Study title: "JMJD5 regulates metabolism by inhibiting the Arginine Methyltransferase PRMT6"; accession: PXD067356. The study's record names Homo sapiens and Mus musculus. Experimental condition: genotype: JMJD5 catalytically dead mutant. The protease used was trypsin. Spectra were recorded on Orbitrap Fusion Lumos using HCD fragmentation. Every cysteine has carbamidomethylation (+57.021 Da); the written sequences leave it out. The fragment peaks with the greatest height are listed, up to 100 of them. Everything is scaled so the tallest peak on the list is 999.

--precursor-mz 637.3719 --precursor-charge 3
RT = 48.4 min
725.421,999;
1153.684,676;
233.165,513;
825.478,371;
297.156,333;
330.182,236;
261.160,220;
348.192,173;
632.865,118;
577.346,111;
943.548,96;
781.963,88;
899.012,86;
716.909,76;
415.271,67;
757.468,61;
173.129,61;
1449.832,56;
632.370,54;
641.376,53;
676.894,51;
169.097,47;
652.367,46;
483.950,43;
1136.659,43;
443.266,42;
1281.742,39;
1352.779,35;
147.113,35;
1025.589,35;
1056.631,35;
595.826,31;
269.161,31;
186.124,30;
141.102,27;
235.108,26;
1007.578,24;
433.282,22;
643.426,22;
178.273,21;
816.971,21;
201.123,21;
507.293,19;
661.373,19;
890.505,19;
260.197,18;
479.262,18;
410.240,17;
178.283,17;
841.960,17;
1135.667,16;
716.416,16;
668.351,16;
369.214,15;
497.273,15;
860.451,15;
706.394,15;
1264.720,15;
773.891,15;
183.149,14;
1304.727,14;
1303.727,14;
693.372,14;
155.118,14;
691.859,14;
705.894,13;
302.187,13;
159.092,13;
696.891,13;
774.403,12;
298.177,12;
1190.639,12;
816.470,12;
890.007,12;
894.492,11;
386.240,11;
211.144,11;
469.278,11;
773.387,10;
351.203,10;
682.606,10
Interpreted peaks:
int. PA-CO	141.10
y1	147.11
immonium W	159.09
int. PA	169.10
int. SL-CO	173.13
int. LP-CO	183.15
int. SL	201.12
int. LP	211.14
a2	233.17
int. FS	235.11
y2	260.20
b2	261.16
int. PAQ	297.16
int. SLP	298.18
b3-H2O	330.18
b3	348.19
int. SLPA	369.21
int. LPAQ	410.24
b4-H2O	443.27
int. PAQPL	507.29
y9 2+	577.35
y10-NH3 2+	632.87
y10 2+	641.38
y5	643.43
y11 2+	676.89
int. PAQPLW	693.37
y12-NH3 2+	716.91
y12 2+	725.42
y6	757.47
y13 2+	781.96
y14-H2O 2+	816.47
y14-NH3 2+	816.97
y14 2+	825.48
y15-H2O 2+	890.01
y15-NH3 2+	890.51
y15 2+	899.01
y7	943.55
y8	1056.63
y9-NH3	1136.66
y9	1153.68
y10-NH3	1264.72
y10	1281.74
y11	1352.78
y12	1449.83
Ranking:
  LFSLPAQPLWNNRLLK (99%)
Modified residues: none
Chemical formula: C91H144N24O21
Share of listed intensity explained: 87%
Cleavages seen: 13 of 15
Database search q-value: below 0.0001
Precursor neutral mass: 1909.094 Da